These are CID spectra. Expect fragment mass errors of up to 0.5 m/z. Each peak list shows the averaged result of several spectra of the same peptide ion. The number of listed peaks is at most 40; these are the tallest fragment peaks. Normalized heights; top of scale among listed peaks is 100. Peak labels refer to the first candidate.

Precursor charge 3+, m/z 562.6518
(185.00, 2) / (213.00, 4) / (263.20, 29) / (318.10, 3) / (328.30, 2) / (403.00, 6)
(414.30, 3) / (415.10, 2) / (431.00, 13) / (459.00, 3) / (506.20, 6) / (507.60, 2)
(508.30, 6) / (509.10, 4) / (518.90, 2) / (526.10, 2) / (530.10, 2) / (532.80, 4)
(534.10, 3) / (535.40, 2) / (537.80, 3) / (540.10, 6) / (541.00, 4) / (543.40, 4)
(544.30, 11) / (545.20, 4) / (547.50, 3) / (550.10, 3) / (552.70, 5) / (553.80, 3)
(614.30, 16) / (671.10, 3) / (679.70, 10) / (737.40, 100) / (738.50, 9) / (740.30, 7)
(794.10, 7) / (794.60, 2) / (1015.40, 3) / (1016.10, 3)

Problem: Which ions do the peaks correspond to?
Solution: 506.20: y4 | 508.30: y9++ | 614.30: y11++ +VL | 679.70: y12++ +M | 737.40: y13++ +D | 794.10: y14++ +L | 213.00: b2 +VL | 328.30: b3 +D | 263.20: y7-H2O+++

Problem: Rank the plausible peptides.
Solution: VLDMVLPLLADPHPR
Probability correct: 99%